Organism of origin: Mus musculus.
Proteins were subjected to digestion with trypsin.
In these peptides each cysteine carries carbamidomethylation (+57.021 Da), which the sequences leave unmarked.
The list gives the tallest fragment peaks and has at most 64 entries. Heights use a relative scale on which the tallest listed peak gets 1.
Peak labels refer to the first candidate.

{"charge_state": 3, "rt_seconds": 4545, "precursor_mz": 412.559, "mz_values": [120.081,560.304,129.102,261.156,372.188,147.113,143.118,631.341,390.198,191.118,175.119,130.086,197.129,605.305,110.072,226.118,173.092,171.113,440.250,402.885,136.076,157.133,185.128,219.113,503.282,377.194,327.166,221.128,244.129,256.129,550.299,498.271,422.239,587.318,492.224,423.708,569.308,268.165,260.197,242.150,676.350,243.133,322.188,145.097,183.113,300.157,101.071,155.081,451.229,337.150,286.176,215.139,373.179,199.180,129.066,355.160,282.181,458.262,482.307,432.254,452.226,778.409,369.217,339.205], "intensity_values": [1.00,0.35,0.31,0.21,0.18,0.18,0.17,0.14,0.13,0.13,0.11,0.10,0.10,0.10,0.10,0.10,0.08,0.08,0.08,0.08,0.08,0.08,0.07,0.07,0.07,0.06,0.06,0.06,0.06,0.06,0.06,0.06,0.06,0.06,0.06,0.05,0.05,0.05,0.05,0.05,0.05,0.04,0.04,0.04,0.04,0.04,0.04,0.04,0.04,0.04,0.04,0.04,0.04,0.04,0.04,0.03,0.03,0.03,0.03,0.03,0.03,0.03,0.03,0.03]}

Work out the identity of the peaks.
ion	m/z
y1 +K	147.113
y2 +N	261.156
y3 +E	390.198
y4 +I	503.282
y5 +G	560.304
y6 +A	631.341
y7 +F	778.409
b2 +LA	185.128
b3 +T	286.176
b5 +AT	458.262
y1-H2O	129.102
y1-NH3	130.086
y2-NH3	244.129
y3-H2O	372.188
b3-H2O	268.165
b4-H2O	339.205
b5-H2O	440.250
b6-H2O	587.318
a2	157.133
internal AG-CO	101.071
internal AG	129.066
internal GI-CO	143.118
internal AT-CO	145.097
internal AT-H2O	155.081
internal GI	171.113
internal AT	173.092
internal FA-CO	191.118
internal IE-CO	215.139
internal FA	219.113
internal AGI	242.150
internal IE	243.133
internal GIE	300.157
F immonium	120.081

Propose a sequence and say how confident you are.
LATATFAGIENK - 0.99

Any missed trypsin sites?
No.

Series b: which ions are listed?
b2, b3 and b5.